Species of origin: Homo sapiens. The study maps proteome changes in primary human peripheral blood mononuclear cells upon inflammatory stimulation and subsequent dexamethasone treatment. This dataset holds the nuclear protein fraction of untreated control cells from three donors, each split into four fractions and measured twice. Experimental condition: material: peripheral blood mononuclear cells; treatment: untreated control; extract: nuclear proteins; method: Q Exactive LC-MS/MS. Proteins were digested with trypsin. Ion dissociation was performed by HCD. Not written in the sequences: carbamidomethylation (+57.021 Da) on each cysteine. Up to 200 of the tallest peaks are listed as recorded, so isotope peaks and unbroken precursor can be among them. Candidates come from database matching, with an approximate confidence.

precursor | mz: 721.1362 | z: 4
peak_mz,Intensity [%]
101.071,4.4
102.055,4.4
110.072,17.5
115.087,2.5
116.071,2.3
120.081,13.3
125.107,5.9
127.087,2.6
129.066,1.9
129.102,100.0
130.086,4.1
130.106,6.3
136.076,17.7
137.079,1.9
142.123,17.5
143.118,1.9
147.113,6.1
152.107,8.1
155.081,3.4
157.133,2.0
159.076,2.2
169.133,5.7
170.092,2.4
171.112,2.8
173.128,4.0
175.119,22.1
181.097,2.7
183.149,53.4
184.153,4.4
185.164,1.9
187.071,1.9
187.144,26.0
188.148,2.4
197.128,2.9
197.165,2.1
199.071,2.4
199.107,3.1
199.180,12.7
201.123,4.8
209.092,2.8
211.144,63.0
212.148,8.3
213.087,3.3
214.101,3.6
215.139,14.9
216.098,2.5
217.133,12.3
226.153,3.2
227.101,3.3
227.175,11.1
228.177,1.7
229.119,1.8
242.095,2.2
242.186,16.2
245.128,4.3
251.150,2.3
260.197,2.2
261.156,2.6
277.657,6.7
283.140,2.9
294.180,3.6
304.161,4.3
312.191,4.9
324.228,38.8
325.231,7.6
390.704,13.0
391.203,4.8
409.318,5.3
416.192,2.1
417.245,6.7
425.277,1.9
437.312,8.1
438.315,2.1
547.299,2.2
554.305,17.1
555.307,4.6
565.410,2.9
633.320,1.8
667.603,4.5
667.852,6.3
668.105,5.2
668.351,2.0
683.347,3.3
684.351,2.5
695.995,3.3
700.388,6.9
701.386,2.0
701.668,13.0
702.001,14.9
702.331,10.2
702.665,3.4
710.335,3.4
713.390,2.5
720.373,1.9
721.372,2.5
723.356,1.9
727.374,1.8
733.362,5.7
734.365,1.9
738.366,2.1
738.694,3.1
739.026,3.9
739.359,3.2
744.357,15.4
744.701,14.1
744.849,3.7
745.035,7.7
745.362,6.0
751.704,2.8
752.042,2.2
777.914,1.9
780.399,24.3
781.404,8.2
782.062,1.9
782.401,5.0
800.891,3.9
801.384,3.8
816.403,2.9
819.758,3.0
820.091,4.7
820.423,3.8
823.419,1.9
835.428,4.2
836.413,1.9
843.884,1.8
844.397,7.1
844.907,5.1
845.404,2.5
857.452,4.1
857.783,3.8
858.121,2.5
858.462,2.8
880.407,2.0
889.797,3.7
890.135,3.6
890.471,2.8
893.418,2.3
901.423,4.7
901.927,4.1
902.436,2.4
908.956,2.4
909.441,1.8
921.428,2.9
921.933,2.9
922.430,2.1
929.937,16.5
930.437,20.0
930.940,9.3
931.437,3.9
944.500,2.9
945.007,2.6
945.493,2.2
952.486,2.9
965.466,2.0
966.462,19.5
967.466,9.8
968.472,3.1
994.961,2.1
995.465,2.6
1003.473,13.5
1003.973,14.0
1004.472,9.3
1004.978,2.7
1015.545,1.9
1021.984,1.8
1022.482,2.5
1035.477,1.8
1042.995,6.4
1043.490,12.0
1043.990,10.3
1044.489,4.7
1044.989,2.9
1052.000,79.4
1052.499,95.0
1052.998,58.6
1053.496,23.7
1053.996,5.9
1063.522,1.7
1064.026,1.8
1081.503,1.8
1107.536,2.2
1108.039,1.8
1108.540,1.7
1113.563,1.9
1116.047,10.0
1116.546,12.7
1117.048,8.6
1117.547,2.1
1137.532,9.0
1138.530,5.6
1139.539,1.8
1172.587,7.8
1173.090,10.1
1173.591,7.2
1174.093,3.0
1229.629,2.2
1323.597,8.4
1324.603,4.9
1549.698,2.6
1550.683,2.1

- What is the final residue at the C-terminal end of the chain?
  Arginine (R)

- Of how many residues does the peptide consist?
  Residue count: 25.

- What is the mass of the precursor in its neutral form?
  Take the m/z, subtract 1.00728, multiply what remains by 4, and you get 2880.516 Da.

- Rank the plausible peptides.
  LTPLILKPFGNSISRYN[+0.9840]GEPEHIER - very high

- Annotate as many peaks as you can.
  102.055 -> E immonium, 110.072 -> H immonium, 120.081 -> F immonium, 136.076 -> Y immonium, 137.079 -> Y immonium isotope, 159.076 -> internal GE-CO, 171.112 -> internal TP-CO, 173.128 -> internal SI-CO, 175.119 -> y1, 181.097 -> internal TP-H2O, 183.149 -> internal PL-CO, 184.153 -> internal PL-CO isotope, 187.071 -> internal GE, 187.144 -> a2, 188.148 -> a2 isotope, 197.128 -> b2-H2O, 199.107 -> internal TP, 199.180 -> internal LI-CO, 201.123 -> internal SI, 209.092 -> internal EP-H2O, 211.144 -> internal PL, 212.148 -> internal PL isotope, 215.139 -> b2, 217.133 -> internal PF-CO, 226.153 -> internal KP, 227.101 -> internal EP, 227.175 -> internal LI, 228.177 -> internal LI isotope, 242.186 -> internal LK, 245.128 -> internal PF, 251.150 -> internal HI, 277.657 -> y4++, 294.180 -> b3-H2O, 304.161 -> y2, 312.191 -> b3, 324.228 -> internal PLI, 325.231 -> internal PLI isotope, 390.704 -> y6++, 391.203 -> y6++ isotope, 416.192 -> internal PFGN, 417.245 -> y3, 425.277 -> b4, 437.312 -> internal PLIL, 438.315 -> internal PLIL isotope, 554.305 -> y4, 555.307 -> y4 isotope, 565.410 -> internal PLILK, 667.603 -> y23++++, 667.852 -> y23++++ isotope, 668.105 -> y23++++ 2nd isotope, 668.351 -> y23++++ 3rd isotope, 683.347 -> y5, 684.351 -> y5 isotope, 701.668 -> y18+++, 702.001 -> y18+++ isotope, 702.331 -> y18+++ 2nd isotope, 702.665 -> y18+++ 3rd isotope, 744.357 -> y12++, 780.399 -> y6, 781.404 -> y6 isotope, 782.062 -> y20+++, 782.401 -> y20+++ isotope, 800.891 -> y13++, 819.758 -> y21+++, 820.091 -> y21+++ isotope, 820.423 -> y21+++ 2nd isotope, 844.397 -> y14++, 857.452 -> y22+++, 857.783 -> y22+++ isotope, 858.121 -> y22+++ 2nd isotope, 858.462 -> y22+++ 3rd isotope, 889.797 -> y23+++, 890.135 -> y23+++ isotope, 890.471 -> y23+++ 2nd isotope, 901.423 -> y15++, 901.927 -> y15++ isotope, 902.436 -> y15++ 2nd isotope, 909.441 -> y7, 921.428 -> y16-NH3++, 921.933 -> y16-NH3++ isotope, 922.430 -> y16-NH3++ 2nd isotope, 929.937 -> y16++, 930.437 -> y16++ isotope, 930.940 -> y16++ 2nd isotope, 931.437 -> y16++ 3rd isotope, 966.462 -> y8, 967.466 -> y8 isotope, 968.472 -> y8 2nd isotope, 994.961 -> y17-NH3++, 995.465 -> y17-NH3++ isotope, 1003.473 -> y17++, 1003.973 -> y17++ isotope, 1004.472 -> y17++ 2nd isotope, 1004.978 -> y17++ 3rd isotope, 1042.995 -> y18-H2O++, 1043.490 -> y18-NH3++, 1043.990 -> y18-NH3++ isotope, 1044.489 -> y18-NH3++ 2nd isotope, 1044.989 -> y18-NH3++ 3rd isotope, 1052.000 -> y18++, 1052.499 -> y18++ isotope, 1052.998 -> y18++ 2nd isotope, 1053.496 -> y18++ 3rd isotope, 1081.503 -> y9, 1107.536 -> y19-NH3++, 1108.039 -> y19-NH3++ isotope, 1108.540 -> y19-NH3++ 2nd isotope, 1116.047 -> y19++, 1116.546 -> y19++ isotope, 1117.048 -> y19++ 2nd isotope, 1117.547 -> y19++ 3rd isotope, 1172.587 -> y20++, 1173.090 -> y20++ isotope, 1173.591 -> y20++ 2nd isotope, 1174.093 -> y20++ 3rd isotope